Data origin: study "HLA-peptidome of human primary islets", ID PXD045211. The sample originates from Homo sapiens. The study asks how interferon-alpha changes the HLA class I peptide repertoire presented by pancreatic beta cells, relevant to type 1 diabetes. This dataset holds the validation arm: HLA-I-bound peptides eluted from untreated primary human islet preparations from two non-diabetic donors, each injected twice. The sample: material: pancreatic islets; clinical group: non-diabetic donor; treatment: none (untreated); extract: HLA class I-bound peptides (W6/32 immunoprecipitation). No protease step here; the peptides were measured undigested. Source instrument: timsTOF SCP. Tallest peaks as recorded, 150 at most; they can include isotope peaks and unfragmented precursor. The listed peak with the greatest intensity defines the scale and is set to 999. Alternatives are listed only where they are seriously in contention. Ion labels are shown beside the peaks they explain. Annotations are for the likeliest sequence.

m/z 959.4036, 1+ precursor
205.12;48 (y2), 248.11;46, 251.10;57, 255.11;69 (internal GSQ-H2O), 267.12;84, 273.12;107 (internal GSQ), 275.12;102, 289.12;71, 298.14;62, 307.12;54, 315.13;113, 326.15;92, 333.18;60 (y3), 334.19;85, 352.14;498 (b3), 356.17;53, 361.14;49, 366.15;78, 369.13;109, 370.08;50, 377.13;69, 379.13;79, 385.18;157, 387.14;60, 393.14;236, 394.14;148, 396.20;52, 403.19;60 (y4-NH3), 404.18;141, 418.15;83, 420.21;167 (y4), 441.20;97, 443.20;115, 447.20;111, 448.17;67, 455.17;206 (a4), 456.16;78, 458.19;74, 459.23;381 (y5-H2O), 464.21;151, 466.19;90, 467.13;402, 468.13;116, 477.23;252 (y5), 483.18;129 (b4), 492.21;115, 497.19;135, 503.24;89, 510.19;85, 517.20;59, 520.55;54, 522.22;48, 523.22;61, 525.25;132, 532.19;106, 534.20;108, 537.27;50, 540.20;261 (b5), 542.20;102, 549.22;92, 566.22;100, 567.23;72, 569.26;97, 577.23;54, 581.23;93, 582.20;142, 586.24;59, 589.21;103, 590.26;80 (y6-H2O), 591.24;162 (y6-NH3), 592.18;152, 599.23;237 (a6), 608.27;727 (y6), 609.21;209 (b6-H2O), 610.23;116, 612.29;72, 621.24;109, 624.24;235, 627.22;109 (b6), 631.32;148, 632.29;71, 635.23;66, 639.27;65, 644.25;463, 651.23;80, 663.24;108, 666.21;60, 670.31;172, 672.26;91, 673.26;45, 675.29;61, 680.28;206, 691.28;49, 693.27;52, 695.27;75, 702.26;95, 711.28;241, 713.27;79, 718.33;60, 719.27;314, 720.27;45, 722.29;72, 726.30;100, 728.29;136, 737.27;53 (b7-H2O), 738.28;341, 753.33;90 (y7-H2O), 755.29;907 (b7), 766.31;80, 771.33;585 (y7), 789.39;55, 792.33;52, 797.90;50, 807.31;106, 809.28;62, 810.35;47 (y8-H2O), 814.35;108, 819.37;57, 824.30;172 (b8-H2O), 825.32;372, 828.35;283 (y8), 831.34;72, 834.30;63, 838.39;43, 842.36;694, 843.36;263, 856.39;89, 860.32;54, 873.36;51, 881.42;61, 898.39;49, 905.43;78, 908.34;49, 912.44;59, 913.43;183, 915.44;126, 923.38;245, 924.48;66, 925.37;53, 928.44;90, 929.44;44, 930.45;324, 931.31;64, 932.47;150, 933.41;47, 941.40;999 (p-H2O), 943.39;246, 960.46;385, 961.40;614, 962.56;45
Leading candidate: MGYMGSQSV
Reliability: confident
Mods: none
Formula: C39H62N10O14S2
Backbone bonds with an ion: 7 of 8
Protein's organism: Homo sapiens
Observed mass: 958.396 Da
Residues the ladder does not order: S8-V9